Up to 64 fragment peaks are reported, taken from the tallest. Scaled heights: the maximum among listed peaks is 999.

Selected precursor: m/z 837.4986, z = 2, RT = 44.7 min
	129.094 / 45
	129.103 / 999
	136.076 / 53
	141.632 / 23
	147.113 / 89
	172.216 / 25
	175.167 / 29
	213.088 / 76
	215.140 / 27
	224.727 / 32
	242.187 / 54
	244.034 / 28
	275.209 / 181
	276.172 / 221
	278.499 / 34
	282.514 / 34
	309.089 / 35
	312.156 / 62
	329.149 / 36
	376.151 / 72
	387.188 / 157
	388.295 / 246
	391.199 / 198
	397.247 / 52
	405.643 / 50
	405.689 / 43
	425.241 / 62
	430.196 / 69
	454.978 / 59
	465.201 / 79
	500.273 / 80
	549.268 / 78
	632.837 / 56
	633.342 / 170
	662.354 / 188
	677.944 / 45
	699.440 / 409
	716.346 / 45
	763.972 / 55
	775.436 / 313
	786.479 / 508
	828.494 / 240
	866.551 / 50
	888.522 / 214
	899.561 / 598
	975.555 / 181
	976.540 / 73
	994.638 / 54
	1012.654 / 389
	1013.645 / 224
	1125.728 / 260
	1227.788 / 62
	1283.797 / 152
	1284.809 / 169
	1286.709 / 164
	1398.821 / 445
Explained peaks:
147.11 → y1
275.21 → y2
388.30 → y3
699.44 → y6
786.48 → y7
899.56 → y8
1012.65 → y9
1125.73 → y10
1283.80 → y12
1398.82 → y13
763.97 → y14²⁺
276.17 → b2
391.20 → b3
549.27 → b5
662.35 → b6
775.44 → b7
888.52 → b8
975.56 → b9
1286.71 → b12
129.10 → y1-H2O
994.64 → y9-H2O
828.49 → precursor-H2O²⁺
215.14 → int TL
242.19 → int IK
312.16 → int PVD
387.19 → int N(+0.98)GTL
397.25 → int LSPV
425.24 → int PVDI
1284.81 → y12 13C
ID: FKN(+0.98)GTLILSPVDIKK - high, 99%
PTMs: deamidation on N3 | Formula: C78H132N18O22 | Monoisotopic mass: 1672.9764 Da | Intensity explained: 81% | From protein: 40S small subunit processome assembly factor 1 (FSAF1, Q8NDD1) | Location: 271-285 | Species: Homo sapiens

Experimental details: Organism(s): Homo sapiens. Proteins were cut into peptides with trypsin. Note that fragmentation was by HCD.